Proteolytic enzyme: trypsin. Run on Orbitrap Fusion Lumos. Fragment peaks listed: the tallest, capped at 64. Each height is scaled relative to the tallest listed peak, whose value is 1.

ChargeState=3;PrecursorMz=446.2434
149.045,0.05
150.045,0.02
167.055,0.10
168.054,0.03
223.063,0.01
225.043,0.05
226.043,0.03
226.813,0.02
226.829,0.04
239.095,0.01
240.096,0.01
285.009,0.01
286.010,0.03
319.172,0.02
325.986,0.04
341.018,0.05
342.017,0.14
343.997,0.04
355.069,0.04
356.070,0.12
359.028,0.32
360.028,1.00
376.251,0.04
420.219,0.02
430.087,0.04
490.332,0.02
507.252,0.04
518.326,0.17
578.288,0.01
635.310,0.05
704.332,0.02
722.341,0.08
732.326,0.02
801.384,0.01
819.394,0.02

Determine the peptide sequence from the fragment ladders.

Precursor (3+) at m/z 446.2434: neutral mass 1335.708 Da.

Starting from water plus a proton (19.018), the y series reads from the C-terminus:
y ion 319.172: +300.154 = a gap of unknown composition
y ion 420.219: +101.047 = T
y ion 507.252: +87.033 = S
y ion 578.288: +71.036 = A
y ion 635.310: +57.022 = G
y ion 722.341: +87.031 = S
y ion 819.394: +97.053 = P
From: last y ion; to: whole peptide (MH+); difference: 517.32 = tentatively G + R, or N + V, after taking off the terminal +304.21, order unknown

b series, N-terminal end first, starting from the mass of a proton (1.007):
b1 376.251: +375.244 = A with the terminal +304.21
b3 518.326: +142.075 = maybe A + A

Reading, N- to C-terminus: [TMTpro]-A(142.075 Da)PSGAST(300.154 Da) (unresolved stretches are given as masses).

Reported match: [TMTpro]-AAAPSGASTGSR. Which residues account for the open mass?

AA accounts for the 142.075 gap (calc. 142.074).
GSR accounts for the 300.154 gap (calc. 300.155).
Calculated mass 1335.707 Da; observed 1335.708 Da.

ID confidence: 0.99
Explained peaks: 319.172 (y3+) | 376.251 (b1+) | 420.219 (y4+) | 490.332 (a3+) | 507.252 (y5+) | 518.326 (b3+) | 578.288 (y6+) | 635.310 (y7+) | 704.332 (y8-H2O+) | 722.341 (y8+) | 801.384 (y9-H2O+) | 819.394 (y9+)